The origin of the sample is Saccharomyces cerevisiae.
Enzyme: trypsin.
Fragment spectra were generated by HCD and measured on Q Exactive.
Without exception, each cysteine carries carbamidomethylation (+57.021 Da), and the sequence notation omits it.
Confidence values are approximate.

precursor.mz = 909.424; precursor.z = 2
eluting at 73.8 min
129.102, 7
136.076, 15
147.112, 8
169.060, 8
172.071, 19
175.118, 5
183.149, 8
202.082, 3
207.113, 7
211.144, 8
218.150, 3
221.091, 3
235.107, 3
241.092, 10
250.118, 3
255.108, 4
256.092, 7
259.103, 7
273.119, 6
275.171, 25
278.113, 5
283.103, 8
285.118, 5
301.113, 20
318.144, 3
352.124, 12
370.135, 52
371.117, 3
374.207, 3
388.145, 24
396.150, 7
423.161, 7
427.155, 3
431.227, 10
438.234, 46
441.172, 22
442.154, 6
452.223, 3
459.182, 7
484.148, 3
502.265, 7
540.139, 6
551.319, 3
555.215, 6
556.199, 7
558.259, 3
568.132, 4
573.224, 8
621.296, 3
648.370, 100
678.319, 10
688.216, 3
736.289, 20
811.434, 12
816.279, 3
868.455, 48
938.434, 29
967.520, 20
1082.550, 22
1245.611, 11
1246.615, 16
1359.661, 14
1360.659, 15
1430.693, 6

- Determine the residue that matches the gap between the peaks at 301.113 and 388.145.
  The spacing comes out at 87.032. That corresponds to serine (S), residue mass 87.032.

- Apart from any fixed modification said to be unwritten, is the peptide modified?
  Yes, the following: acetylation on the N-terminus.

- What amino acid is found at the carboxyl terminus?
  Lysine, symbol K.

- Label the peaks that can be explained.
  147.112: y1, 218.150: y2, 275.171: y3, 438.234: y4, 551.319: y5, 648.370: y6, 811.434: y7, 868.455: y8, 967.520: y9, 1082.550: y10, 1245.611: y11, 1359.661: y12, 1430.693: y13, 301.113: b3, 388.145: b4, 459.182: b5, 573.224: b6, 736.289: b7, 129.102: y1-H2O, 169.060: b2-H2O, 283.103: b3-H2O, 370.135: b4-H2O, 371.117: b4-NH3, 441.172: b5-H2O, 442.154: b5-NH3, 555.215: b6-H2O, 556.199: b6-NH3, 273.119: a3, 172.071: internal GN, 183.149: internal PI-CO, 202.082: internal NS, 211.144: internal PI, 221.091: internal GY, 241.092: internal GNS-H2O, 250.118: internal NY-CO, 259.103: internal GNS, 278.113: internal NY, 318.144: internal GYP, 374.207: internal YPI, 431.227: internal GYPI, 502.265: internal PIYGA, 136.076: imm(Y), 1246.615: y11 M+1, 1360.659: y12 M+1

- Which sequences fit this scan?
  (ac)-SGNSANYDVGYPIYGAK (prob. 99%)